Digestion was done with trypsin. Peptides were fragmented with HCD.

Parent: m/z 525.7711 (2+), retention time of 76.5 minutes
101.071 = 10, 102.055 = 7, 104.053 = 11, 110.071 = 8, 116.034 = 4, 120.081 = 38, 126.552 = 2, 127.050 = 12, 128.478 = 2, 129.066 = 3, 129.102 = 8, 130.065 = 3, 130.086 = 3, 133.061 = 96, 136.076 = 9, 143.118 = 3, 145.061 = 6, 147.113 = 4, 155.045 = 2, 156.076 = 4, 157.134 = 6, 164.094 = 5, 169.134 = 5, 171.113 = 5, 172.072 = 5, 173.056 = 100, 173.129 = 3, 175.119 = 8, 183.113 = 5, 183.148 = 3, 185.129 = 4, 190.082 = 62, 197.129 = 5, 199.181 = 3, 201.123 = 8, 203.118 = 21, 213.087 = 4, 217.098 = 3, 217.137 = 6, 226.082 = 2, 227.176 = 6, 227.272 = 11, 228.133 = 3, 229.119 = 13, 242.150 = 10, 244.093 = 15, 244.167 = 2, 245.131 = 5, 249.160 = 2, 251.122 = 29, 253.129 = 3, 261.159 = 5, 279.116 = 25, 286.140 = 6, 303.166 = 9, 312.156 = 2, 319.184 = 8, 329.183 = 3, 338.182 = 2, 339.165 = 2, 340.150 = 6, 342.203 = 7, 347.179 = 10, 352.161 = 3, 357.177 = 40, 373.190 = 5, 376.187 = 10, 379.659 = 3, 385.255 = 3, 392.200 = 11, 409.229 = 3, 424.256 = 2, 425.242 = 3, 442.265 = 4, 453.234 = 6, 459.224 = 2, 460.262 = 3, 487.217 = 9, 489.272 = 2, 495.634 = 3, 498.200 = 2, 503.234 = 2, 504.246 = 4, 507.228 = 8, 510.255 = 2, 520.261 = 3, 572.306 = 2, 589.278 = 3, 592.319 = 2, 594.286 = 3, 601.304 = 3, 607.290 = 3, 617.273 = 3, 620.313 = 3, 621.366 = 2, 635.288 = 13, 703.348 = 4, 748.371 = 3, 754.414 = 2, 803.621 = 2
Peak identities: 101.071 (imm Q); 104.053 (imm M); 116.034 (y1-NH3); 120.081 (imm F); 133.061 (y1); 143.118 (LG-CO internal); 171.113 (LG internal); 172.072 (y2-H2O); 173.056 (y2-NH3); 190.082 (y2); 199.181 (LL-CO internal); 201.123 (DL-CO internal); 217.137 (ML-CO internal); 227.176 (LL internal); 229.119 (DL internal); 242.150 (LQ internal); 244.093 (QD internal); 245.131 (ML internal); 251.122 (a2); 279.116 (b2); 286.140 (y3-NH3); 303.166 (y3); 342.203 (DLL internal); 357.177 (LQD internal); 373.190 (MLQ internal); 392.200 (b3); 503.234 (b4-NH3); 520.261 (b4); 607.290 (a5); 617.273 (b5-H2O); 635.288 (b5); 748.371 (b6); 754.414 (y7-H2O)
Call: FMLQDLLGN
Est. probability: 99%
PTMs: none | Calculated mass: 1049.5216 Da | Error: +5.8 ppm | Share of listed intensity explained: 65% | Observed mass: 1049.528 Da | Cleavage: one end was not made by the enzyme